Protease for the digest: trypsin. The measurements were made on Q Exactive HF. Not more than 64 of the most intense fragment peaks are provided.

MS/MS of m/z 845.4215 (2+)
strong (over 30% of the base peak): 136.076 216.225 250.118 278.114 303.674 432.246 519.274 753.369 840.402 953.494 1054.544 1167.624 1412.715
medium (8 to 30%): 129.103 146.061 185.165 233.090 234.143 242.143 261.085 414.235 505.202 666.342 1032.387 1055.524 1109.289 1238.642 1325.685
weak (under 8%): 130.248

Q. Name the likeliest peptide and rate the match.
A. NYSSALTISSFSPTSK
Reliability: secure
Lower-ranked matches: none

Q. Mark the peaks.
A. 129.103 [y1-H2O] | 136.076 [imm Y] | 234.143 [y2] | 250.118 [a2] | 261.085 [b2-NH3] | 278.114 [b2] | 414.235 [y4-H2O] | 432.246 [y4] | 505.202 [b5-H2O] | 519.274 [y5] | 666.342 [y6] | 753.369 [y7] | 840.402 [y8] | 953.494 [y9] | 1054.544 [y10] | 1167.624 [y11] | 1238.642 [y12] | 1325.685 [y13] | 1412.715 [y14]